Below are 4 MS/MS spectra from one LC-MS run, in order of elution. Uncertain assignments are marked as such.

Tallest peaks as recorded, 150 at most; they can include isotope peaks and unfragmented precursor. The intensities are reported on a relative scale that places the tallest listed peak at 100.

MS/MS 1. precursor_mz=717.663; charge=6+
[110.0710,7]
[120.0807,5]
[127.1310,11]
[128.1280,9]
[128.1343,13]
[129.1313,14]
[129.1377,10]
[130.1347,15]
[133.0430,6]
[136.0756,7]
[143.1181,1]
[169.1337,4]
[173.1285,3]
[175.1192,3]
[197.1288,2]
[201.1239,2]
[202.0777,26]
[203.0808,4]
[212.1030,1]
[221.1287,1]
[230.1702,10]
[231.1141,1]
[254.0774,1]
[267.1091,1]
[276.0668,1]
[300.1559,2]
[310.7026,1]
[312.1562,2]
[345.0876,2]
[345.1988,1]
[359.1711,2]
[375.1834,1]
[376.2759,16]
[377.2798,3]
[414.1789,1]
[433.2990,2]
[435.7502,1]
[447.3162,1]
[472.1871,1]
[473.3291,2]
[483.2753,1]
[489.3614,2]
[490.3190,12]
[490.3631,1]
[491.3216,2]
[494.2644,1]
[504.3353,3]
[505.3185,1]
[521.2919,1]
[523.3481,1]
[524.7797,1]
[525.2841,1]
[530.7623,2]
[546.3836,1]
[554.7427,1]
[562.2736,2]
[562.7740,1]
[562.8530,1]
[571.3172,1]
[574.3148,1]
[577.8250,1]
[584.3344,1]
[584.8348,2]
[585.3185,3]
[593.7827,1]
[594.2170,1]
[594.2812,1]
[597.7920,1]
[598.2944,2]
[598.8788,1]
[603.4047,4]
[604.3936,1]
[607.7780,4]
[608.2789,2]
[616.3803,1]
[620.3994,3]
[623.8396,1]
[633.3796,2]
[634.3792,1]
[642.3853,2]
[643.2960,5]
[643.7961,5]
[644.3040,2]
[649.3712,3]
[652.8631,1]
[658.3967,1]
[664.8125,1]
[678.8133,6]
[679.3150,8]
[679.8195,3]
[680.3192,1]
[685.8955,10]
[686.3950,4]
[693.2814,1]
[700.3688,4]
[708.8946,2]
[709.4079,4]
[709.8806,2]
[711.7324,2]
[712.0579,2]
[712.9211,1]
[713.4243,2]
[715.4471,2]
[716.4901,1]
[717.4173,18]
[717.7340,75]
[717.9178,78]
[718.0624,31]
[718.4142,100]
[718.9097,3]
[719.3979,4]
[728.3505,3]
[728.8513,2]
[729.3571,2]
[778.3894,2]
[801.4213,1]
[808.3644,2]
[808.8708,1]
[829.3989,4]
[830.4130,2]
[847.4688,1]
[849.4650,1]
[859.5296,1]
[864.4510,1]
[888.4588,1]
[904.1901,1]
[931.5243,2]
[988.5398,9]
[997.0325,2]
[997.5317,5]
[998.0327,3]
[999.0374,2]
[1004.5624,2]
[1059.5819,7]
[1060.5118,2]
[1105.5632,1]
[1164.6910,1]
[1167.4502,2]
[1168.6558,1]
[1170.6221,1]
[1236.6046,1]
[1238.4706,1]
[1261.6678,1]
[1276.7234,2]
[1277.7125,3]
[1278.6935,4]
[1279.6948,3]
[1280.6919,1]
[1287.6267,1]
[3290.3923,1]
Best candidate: [TMT6plex]-GFHEEPQC[Carbamidomethyl]AAVC[Carbamidomethyl]PVDC[Carbamidomethyl]C[Carbamidomethyl]VPDEDHVESEEALLNK[TMT6plex] at M+2
Confidence: 0.90
Other contenders: none close
Assignments:
imm H	110.0710
imm F	120.0807
reporter	127.1310
reporter	128.1280
reporter	128.1343
reporter	129.1313
reporter	129.1377
reporter	130.1347
imm C(cam)	133.0430
whole tag	230.1702
internal PVD	312.1562
y1	376.2759
y1 13C	377.2798
internal FHE	414.1789
internal C[Carbamidomethyl]PVD	472.1871
y2	490.3190
y2 13C	491.3216
b3	571.3172
internal PDEDH	594.2170
y3	603.4047
b8(2+)	607.7780
b8(2+) 13C	608.2789
b9(2+)	643.2960
b9(2+) 13C	643.7961
b10(2+)	678.8133
b10(2+) 13C	679.3150
b10(2+) 13C2	679.8195
b10(2+) 13C3	680.3192
internal PDEDHV	693.2814
b4	700.3688
b11(2+)	728.3505
b11(2+) 13C	728.8513
b11(2+) 13C2	729.3571
b12(2+)	808.3644
b12(2+) 13C	808.8708
b5	829.3989

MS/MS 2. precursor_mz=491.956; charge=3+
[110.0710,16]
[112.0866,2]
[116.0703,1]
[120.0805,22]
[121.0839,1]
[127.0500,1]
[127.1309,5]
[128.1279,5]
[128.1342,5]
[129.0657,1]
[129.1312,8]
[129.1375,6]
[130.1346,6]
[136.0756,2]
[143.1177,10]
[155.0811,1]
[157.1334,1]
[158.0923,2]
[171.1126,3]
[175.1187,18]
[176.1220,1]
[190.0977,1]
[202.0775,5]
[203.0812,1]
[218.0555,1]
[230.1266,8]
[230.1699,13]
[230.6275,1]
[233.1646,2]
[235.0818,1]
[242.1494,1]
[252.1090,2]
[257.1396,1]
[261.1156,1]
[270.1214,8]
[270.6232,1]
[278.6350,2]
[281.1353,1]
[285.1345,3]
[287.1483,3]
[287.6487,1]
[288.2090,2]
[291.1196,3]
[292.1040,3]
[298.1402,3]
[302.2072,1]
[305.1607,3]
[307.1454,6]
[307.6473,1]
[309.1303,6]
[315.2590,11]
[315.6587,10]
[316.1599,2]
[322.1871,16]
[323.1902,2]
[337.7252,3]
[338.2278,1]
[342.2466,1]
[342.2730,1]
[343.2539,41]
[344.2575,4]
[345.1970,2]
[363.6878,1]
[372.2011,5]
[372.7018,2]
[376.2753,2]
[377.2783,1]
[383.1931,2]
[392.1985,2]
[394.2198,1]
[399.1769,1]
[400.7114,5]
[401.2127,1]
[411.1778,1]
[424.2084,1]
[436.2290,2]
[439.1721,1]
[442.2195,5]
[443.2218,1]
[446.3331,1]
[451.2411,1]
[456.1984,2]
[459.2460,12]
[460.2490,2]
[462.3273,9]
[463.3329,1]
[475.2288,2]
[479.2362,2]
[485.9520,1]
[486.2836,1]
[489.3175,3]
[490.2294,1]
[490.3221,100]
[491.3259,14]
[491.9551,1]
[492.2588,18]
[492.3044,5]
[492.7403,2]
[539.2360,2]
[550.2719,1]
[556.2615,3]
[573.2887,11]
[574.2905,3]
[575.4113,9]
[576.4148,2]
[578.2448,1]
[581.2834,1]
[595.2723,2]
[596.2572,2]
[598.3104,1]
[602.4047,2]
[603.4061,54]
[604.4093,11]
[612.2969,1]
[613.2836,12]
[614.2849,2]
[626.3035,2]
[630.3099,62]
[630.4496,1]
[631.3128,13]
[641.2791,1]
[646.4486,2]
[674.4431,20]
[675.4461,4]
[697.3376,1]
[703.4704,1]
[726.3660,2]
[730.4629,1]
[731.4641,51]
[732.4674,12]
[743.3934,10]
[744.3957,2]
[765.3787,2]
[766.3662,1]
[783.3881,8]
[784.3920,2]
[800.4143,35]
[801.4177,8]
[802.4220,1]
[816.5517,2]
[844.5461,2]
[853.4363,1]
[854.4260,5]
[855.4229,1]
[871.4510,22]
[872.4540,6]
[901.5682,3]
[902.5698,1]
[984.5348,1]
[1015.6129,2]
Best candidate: [TMT6plex]-IFIAGLGNHFR
Confidence: 0.99
Other contenders: none close
Assignments:
imm H	110.0710
imm R-NH3	112.0866
imm F	120.0805
imm F 13C	121.0839
reporter	127.1309
reporter	128.1279
reporter	128.1342
internal AG	129.0657
reporter	129.1312
reporter	129.1375
reporter	130.1346
internal GL-CO	143.1177
y1-NH3	158.0923
internal GL	171.1126
y1	175.1187
y1 13C	176.1220
y3(2+)	230.1266
whole tag	230.1699
y3(2+) 13C	230.6275
internal IAG	242.1494
internal NH	252.1090
internal HF-CO	257.1396
y4-NH3(2+)	278.6350
internal HF	285.1345
y4(2+)	287.1483
y4(2+) 13C	287.6487
y2-NH3	305.1607
y5-NH3(2+)	307.1454
y5-NH3(2+) 13C	307.6473
internal GNH	309.1303
a1	315.2590
y5(2+)	315.6587
y5(2+) 13C	316.1599
y2	322.1871
y2 13C	323.1902
b1	343.2539
b1 13C	344.2575
y6-NH3(2+)	363.6878
y6(2+)	372.2011
y6(2+) 13C	372.7018
y7-NH3(2+)	392.1985
internal NHF	399.1769
y7(2+)	400.7114
y7(2+) 13C	401.2127
y8(2+)	436.2290
y3-NH3	442.2195
y3-NH3 13C	443.2218
internal GNHF	456.1984
y3	459.2460
y3 13C	460.2490
a2	462.3273
a2 13C	463.3329
prec-H2O(3+)	485.9520
prec-NH3(3+)	486.2836
b2	490.3221
b2 13C	491.3259
prec(3+)	491.9551
y4-NH3	556.2615
y4	573.2887
y4 13C	574.2905
a3	575.4113
a3 13C	576.4148
b3	603.4061
b3 13C	604.4093
y5-NH3	613.2836
y5-NH3 13C	614.2849
y5	630.3099
y5 13C	631.3128
a4	646.4486
b4	674.4431
b4 13C	675.4461
a5	703.4704
y6-NH3	726.3660
b5	731.4641
b5 13C	732.4674
y6	743.3934
y6 13C	744.3957
y7-NH3	783.3881
y7-NH3 13C	784.3920
y7	800.4143
y7 13C	801.4177
y7 13C2	802.4220
a6	816.5517
b6	844.5461
y8-NH3	854.4260
y8-NH3 13C	855.4229
y8	871.4510
y8 13C	872.4540
b7	901.5682
b7 13C	902.5698
y9	984.5348
b8	1015.6129

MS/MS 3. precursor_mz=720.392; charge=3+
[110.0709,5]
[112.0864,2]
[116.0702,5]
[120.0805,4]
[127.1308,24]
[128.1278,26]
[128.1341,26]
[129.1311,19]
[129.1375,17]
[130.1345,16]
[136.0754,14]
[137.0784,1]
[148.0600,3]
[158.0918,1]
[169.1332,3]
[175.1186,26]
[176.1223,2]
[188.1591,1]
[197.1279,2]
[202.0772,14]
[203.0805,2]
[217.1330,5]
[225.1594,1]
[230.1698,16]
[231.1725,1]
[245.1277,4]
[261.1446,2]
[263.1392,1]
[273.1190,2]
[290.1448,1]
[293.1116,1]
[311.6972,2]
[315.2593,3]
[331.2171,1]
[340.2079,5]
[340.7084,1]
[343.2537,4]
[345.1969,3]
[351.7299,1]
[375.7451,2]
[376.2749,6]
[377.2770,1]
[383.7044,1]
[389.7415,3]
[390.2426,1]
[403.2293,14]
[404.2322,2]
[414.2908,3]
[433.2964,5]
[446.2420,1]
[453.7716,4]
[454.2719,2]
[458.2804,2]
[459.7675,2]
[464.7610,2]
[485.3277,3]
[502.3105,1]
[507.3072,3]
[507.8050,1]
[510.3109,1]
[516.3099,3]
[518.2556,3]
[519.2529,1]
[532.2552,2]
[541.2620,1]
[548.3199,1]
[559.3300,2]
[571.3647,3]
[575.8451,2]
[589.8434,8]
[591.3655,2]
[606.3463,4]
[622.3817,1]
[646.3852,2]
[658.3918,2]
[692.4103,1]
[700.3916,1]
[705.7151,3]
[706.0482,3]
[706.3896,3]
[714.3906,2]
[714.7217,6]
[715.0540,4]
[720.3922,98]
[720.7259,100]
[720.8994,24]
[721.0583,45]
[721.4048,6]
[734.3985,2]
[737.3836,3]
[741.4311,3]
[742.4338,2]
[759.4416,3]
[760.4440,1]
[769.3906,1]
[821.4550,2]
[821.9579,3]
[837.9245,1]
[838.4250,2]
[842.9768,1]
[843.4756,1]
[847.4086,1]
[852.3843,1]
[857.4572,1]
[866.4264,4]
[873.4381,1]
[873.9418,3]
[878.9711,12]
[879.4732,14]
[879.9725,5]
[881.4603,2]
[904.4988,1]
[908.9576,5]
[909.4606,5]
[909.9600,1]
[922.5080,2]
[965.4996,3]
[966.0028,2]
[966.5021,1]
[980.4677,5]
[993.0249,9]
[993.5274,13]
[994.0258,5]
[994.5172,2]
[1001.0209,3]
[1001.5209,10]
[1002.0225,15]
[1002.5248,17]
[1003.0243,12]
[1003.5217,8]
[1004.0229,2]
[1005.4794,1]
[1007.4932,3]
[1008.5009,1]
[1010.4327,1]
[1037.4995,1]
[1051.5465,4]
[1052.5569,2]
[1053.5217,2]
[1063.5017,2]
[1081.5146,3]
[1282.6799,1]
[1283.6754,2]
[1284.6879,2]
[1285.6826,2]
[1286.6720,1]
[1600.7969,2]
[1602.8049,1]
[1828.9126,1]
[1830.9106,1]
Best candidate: no peptide assigned

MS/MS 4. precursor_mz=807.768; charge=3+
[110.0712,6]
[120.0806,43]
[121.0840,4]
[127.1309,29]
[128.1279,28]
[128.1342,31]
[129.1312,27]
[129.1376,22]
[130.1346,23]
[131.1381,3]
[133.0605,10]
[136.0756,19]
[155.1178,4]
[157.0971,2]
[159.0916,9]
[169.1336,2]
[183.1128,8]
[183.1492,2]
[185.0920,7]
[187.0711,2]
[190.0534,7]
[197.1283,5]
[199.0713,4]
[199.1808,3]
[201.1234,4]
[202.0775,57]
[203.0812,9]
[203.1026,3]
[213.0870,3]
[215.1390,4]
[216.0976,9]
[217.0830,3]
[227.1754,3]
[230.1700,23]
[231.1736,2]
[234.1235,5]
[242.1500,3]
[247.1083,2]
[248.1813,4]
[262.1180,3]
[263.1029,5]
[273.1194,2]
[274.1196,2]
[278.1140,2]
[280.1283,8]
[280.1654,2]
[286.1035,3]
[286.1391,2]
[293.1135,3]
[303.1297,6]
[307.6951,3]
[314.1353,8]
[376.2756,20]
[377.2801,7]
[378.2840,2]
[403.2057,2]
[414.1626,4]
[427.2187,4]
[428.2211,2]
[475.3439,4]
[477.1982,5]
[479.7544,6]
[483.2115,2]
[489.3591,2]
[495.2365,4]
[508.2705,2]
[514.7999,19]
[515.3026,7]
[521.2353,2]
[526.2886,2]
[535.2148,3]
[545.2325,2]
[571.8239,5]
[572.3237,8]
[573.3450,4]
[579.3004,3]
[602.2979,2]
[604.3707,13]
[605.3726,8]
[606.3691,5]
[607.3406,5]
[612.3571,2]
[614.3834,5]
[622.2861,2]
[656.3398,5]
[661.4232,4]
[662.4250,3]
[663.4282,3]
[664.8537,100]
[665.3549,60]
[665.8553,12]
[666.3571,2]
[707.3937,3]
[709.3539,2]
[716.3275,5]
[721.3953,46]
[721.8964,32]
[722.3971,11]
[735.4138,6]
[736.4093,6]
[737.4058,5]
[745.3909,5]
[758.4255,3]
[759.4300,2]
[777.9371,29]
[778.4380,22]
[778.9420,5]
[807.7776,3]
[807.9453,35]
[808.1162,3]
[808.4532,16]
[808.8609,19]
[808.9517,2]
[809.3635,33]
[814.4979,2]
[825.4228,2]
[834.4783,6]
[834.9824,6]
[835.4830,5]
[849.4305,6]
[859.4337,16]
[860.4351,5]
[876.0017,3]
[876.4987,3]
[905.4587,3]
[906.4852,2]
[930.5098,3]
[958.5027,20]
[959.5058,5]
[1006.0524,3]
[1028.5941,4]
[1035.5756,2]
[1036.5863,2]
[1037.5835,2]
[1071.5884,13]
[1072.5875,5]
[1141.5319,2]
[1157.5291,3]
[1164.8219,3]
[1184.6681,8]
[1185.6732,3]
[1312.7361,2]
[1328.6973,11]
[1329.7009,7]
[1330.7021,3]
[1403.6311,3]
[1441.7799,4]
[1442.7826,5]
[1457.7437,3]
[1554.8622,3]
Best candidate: [TMT6plex]-RLDTVVDNADIIITTTGNFN
Confidence: 0.99
Other contenders: none close
Assignments:
imm F	120.0806
imm F 13C	121.0840
reporter	127.1309
reporter	128.1279
reporter	128.1342
reporter	129.1312
reporter	129.1376
reporter	130.1346
reporter	131.1381
y1	133.0605
internal TV-H2O	183.1128
internal TT-H2O	185.0920
internal AD	187.0711
internal IT-H2O	197.1283
internal DT-H2O	199.0713
internal II-CO	199.1808
internal TV	201.1234
internal TT	203.1026
internal IT	215.1390
internal DT	217.0830
internal II	227.1754
whole tag	230.1700
whole tag 13C	231.1736
y2-H2O	262.1180
y2-NH3	263.1029
internal TGN	273.1194
y2	280.1283
b3(2+)	307.6951
b7(2+)	514.7999
b7(2+) 13C	515.3026
y5-NH3	535.2148
b8(2+)	571.8239
b9(2+)	607.3406
b3	614.3834
b10-NH3(2+)	656.3398
b10(2+)	664.8537
b10(2+) 13C	665.3549
b10(2+) 13C2	665.8553
b10(2+) 13C3	666.3571
b11(2+)	721.3953
b11(2+) 13C	721.8964
b11(2+) 13C2	722.3971
b12(2+)	777.9371
b12(2+) 13C	778.4380
b12(2+) 13C2	778.9420
b5	814.4979
b13(2+)	834.4783
b13(2+) 13C	834.9824
b13(2+) 13C2	835.4830
b14-H2O(2+)	876.0017
b14-H2O(2+) 13C	876.4987
b17-NH3(2+)	1006.0524
b7	1028.5941
b18(2+)	1071.5884
b10	1328.6973
b10 13C	1329.7009
b10 13C2	1330.7021
b11	1441.7799
b11 13C	1442.7826
b12	1554.8622

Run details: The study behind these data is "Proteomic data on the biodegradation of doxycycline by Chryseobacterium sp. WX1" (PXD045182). The sample material stems from Chryseobacterium sp. P567. Cells lysed in 8 M urea/1% SDS with sonication, BCA quantified, reduced, alkylated, digested; peptides TMT-labelled, pooled, fractionated by high-pH C18 UPLC; fractions analysed on Orbitrap Exploris 480. Conditions of this sample: strain: WX1; material: cells; time: 24 h; medium: doxycycline degradation medium. The proteins were cleaved with trypsin. Instrument: Orbitrap Exploris 480, HCD.